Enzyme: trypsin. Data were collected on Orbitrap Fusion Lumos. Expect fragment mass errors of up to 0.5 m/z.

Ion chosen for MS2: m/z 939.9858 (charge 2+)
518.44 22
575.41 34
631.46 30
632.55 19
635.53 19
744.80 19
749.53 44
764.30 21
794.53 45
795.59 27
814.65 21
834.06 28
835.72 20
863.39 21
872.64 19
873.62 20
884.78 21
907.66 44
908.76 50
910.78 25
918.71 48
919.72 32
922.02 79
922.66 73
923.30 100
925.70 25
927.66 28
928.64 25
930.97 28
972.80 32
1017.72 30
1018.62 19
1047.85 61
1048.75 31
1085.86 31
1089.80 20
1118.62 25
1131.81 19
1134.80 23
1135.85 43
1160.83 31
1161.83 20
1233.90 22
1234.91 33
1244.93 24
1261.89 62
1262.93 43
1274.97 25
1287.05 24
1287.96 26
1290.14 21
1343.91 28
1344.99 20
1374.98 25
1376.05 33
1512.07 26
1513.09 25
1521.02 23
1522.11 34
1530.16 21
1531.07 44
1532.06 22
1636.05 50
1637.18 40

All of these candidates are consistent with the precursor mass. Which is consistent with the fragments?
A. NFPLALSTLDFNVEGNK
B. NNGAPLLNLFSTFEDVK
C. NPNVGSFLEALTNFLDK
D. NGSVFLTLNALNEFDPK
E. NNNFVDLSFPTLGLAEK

The peptide is NGSVFLTLNALNEFDPK (D). How many b and y ions does each candidate match? 3 for A, 4 for B, 1 for C, 12 for D and 0 for E.

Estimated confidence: 99%
Assignments: 631.46 (y_11^2) | 635.53 (y_5) | 749.53 (y_6) | 814.65 (b_8-H2O) | 1017.72 (b_10) | 1018.62 (b_10 iso1) | 1047.85 (y_9) | 1048.75 (y_9 iso1) | 1160.83 (y_10) | 1161.83 (y_10 iso1) | 1244.93 (b_12) | 1261.89 (y_11) | 1262.93 (y_11 iso1) | 1374.98 (y_12) | 1521.02 (b_14) | 1522.11 (y_13) | 1636.05 (b_15) | 1637.18 (b_15 iso1)